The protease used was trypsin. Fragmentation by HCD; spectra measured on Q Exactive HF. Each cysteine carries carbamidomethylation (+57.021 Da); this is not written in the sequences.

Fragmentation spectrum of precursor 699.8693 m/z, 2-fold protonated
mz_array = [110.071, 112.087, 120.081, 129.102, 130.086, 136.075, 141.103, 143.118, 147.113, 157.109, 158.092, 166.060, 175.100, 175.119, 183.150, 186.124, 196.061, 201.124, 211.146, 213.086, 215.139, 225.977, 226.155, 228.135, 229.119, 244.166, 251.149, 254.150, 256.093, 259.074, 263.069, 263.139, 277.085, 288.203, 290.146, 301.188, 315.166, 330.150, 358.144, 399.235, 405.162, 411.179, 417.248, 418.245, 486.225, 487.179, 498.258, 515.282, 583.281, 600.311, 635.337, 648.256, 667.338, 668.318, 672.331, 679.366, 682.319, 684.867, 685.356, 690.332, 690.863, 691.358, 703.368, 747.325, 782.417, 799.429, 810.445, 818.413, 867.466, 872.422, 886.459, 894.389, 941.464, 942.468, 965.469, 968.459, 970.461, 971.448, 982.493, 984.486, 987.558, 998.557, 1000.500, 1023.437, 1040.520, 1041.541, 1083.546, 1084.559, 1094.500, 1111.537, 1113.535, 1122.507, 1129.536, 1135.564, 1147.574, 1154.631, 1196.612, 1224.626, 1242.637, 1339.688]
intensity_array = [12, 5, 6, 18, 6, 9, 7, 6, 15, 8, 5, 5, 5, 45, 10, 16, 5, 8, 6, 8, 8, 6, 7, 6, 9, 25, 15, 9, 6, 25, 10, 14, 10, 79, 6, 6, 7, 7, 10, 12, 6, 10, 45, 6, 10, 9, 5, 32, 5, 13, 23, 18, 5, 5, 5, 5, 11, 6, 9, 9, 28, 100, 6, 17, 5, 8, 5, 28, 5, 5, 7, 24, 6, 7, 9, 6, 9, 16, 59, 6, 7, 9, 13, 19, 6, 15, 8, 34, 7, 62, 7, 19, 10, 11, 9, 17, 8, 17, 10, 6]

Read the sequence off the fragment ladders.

Precursor record: m/z 699.8693 | charge 2+ | neutral mass 1397.724 Da.

Reading the y ions from the C-terminus, with water plus a proton (19.018) as the start:
y1 175.119: +156.101 = R
y2 288.203: +113.084 = L/I
y3 417.248: +129.045 = E
y? 799.429: +382.181 = a gap, left open
y? 886.459: +87.030 = S
y? 1000.500: +114.041 = N
y? 1129.536: +129.036 = E
y? 1242.637: +113.101 = L/I
Beyond the last y ion, up to the whole peptide (MH+): 156.09 = R

From the N-terminus, the b series, with one proton (1.007) as its origin:
b? 399.235: +398.228 = a gap, left open
b? 600.311: +201.076 = possibly N + S (order not shown)
b? 810.445: +210.134 = possibly L/I + P (order not shown)
b? 867.466: +57.021 = G
b? 982.493: +115.027 = D
b? 1111.537: +129.044 = E
b? 1224.626: +113.089 = L/I
Last b -> MH+ - H2O (whole peptide): 156.09 = R

Putting the steps together: RLENS<210.134>GDELR. This is not a full sequence. Mass does not tell L from I, so L stands for either.

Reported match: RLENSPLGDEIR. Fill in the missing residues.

The gap of 210.134 is PL, calculated 210.137.
Total: 1397.726 Da calculated, 1397.724 Da from the precursor.

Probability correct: 99%
Ions assigned: 112.087: imm. R-NH3 | 157.109: y1-H2O | 158.092: y1-NH3 | 175.119: y1 | 183.150: internal PL-CO | 211.146: internal PL | 288.203: y2 | 399.235: b3 | 417.248: y3 | 583.281: b5-NH3 | 600.311: b5 | 685.356: y6-NH3 | 690.863: precursor-H2O²⁺ | 691.358: precursor-NH3²⁺ | 799.429: y7 | 810.445: b7 | 867.466: b8 | 886.459: y8 | 965.469: b9-NH3 | 982.493: b9 | 1000.500: y9 | 1083.546: a10 | 1094.500: b10-NH3 | 1111.537: b10 | 1129.536: y10 | 1224.626: b11 | 1242.637: y11
Probable co-eluting peptide: EM[Oxidation]VEFVQDDDR, 2+, precursor 699.80. Ions: 277.085: b2 | 290.146: y2 | 648.256: y5 | 747.325: y6 | 894.389: y7 | 1023.437: y8 | 1122.507: y9